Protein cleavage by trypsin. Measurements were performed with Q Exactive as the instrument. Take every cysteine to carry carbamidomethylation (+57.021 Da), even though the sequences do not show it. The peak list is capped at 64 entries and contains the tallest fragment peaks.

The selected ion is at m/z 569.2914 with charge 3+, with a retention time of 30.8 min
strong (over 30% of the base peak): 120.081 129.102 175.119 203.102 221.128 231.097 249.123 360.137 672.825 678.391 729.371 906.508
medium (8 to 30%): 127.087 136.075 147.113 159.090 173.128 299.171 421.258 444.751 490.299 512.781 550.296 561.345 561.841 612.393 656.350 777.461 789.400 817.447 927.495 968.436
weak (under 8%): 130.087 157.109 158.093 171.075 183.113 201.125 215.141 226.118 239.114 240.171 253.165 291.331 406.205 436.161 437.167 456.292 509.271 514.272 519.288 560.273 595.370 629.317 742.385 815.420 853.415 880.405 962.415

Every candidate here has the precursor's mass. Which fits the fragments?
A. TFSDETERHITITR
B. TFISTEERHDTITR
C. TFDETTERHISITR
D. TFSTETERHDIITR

B, TFISTEERHDTITR. In terms of matched b and y ions, the counts are 4 for A, 9 for B, 3 for C and 3 for D.

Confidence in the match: 0.99
Fragment assignments:
y1 175.119
y4 490.299
y6 742.385
y8^2 514.272
y10^2 629.317
y11^2 672.825
y12^2 729.371
b2 249.123
b5 550.296
y1-H2O 157.109
y1-NH3 158.093
a2 221.128
imm(F) 120.081